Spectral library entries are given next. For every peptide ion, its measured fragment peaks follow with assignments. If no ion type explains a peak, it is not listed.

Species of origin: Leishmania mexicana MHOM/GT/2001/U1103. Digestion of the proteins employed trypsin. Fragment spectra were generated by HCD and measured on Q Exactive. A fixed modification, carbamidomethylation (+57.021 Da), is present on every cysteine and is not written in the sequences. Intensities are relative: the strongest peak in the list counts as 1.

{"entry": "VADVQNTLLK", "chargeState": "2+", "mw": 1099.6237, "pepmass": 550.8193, "x": [260.197, 286.140, 329.182, 373.280, 474.326, 588.373, 699.402, 716.433, 815.501, 930.527, 1001.561], "abundance": [0.32, 1.00, 0.27, 0.32, 0.13, 0.53, 0.34, 0.53, 0.37, 0.83, 0.52], "ion": ["y2", "b3", "int NTL", "y3", "y4", "y5", "y6-NH3", "y6", "y7", "y8", "y9"]}
Certainty: confident, 99%